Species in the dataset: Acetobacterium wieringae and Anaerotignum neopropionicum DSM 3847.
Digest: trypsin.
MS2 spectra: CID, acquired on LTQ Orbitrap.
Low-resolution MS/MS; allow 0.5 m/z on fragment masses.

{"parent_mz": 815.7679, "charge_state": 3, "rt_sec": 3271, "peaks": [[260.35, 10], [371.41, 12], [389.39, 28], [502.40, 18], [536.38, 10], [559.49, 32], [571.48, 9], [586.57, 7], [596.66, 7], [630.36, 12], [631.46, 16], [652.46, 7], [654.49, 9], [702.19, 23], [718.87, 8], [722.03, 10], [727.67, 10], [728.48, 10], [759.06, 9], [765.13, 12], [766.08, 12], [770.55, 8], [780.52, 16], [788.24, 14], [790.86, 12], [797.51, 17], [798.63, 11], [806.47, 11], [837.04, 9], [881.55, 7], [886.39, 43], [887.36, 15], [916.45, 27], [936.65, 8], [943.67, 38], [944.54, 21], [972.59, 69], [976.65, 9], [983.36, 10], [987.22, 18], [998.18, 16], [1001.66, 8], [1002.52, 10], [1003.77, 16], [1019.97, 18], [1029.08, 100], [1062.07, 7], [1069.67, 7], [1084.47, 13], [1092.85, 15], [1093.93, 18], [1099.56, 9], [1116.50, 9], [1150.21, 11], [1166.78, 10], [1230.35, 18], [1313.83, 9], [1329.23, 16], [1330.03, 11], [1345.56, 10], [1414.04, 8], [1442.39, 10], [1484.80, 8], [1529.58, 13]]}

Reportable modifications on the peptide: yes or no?
Yes, the peptide carries oxidation on M2.

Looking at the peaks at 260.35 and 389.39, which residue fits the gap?
The step is 129.04; glutamate (E) has residue mass 129.04 and matches it.

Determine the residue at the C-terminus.
Lysine, K.

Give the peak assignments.
y2 at 260.35, y3 at 389.39, y4 or y9²⁺ at 502.40, y5 at 559.49, b7 at 702.19, b15²⁺ at 722.03, y15²⁺ at 780.52, y16²⁺ at 837.04, b9 at 886.39, y8 at 916.45, b19²⁺ at 943.67, b20²⁺ at 972.59, b21-H2O²⁺ at 1019.97, b21²⁺ at 1029.08, b22-H2O²⁺ at 1084.47, b22²⁺ at 1093.93, y10-NH3 at 1099.56, y10 at 1116.50, b23²⁺ at 1150.21, b13 at 1230.35, b16 at 1529.58

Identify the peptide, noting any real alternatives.
AM[Oxidation]LADIAALTGGEVISDELGLELK
Conf.: 0.99

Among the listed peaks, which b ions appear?
b7, b9, b13, b15, b16, b19, b20, b21, b22 and b23.